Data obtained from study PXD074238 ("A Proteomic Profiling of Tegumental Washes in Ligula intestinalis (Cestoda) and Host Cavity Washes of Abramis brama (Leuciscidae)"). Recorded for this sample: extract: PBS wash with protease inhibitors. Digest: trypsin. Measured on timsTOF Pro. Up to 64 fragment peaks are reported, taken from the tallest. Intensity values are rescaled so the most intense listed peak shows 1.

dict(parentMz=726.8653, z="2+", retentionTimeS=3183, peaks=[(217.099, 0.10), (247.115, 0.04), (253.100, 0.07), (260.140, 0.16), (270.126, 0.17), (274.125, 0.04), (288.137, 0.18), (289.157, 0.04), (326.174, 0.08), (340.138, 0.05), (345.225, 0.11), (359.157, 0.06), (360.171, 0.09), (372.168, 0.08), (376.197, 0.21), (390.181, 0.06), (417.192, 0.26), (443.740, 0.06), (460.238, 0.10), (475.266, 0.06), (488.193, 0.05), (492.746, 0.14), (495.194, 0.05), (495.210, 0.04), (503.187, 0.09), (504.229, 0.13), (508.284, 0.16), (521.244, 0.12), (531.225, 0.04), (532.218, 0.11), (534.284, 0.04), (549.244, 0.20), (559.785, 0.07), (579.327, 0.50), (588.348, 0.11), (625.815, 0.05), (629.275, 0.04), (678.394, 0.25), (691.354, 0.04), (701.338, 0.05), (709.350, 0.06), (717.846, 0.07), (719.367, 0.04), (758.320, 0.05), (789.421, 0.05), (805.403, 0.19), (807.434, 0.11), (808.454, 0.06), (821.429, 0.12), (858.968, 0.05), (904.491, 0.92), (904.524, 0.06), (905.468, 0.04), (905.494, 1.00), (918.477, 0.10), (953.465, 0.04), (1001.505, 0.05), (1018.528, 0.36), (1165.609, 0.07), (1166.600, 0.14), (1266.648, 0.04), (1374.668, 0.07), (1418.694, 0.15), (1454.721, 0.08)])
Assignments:
345.225: y_3 +VAR
508.284: y_4 +Y
579.327: y_5 +A
807.434: y_7 +N(+0.98)L
904.491: y_8 +P
1018.528: y_9 +N
1165.609: y_10 +F
1266.648: y_11 +T
288.137: b_2 +WT
549.244: b_4 +FN
1001.505: y_9-NH3
270.126: b_2-H2O
417.192: b_3-H2O
531.225: b_4-H2O
532.218: b_4-NH3
629.275: b_5-NH3
260.140: a_2
326.174: internal-PN(+0.98)L
905.494: y_8 M+1
Matches:
  WTFNPN(+0.98)LAYVAR [0.95]
PTMs: deamidation on N6
Molecular formula: C69H97N17O18
Calculated monoisotopic mass: 1451.7197 Da
Backbone bonds with an ion: 8 of 11
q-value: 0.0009
Observed mass: 1451.716 Da
Order not shown by the fragments: N6-L7, V10-R12